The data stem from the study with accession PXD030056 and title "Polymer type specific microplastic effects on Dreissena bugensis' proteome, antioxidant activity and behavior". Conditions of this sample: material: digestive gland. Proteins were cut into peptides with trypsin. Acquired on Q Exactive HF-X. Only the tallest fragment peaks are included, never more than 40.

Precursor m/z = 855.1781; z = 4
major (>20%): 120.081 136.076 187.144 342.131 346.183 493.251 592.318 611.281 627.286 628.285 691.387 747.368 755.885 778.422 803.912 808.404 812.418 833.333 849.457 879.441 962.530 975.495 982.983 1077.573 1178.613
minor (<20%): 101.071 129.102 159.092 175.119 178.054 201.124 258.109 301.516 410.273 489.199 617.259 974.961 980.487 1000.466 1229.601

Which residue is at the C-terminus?
Arginine (R)

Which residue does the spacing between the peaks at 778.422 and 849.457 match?
Observed 71.035, residue mass 71.037, matched to alanine (A).

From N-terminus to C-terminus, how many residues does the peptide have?
Peptide length = 29 residues.

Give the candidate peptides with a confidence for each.
QELFKEDLHELQIPEDFQTDLASVVFGNR (prob. 99%)

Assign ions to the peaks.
[(101.071, "a1"), (120.081, "immonium F"), (175.119, "y1"), (258.109, "b2"), (342.131, "int PED"), (346.183, "y3"), (489.199, "int PEDF"), (493.251, "y4"), (592.318, "y5"), (617.259, "int PEDFQ"), (691.387, "y6"), (747.368, "b18+++"), (755.885, "b12++"), (778.422, "y7"), (803.912, "b13-NH3++"), (812.418, "b13++"), (849.457, "y8"), (962.530, "y9"), (982.983, "b16++"), (1077.573, "y10"), (1178.613, "y11")]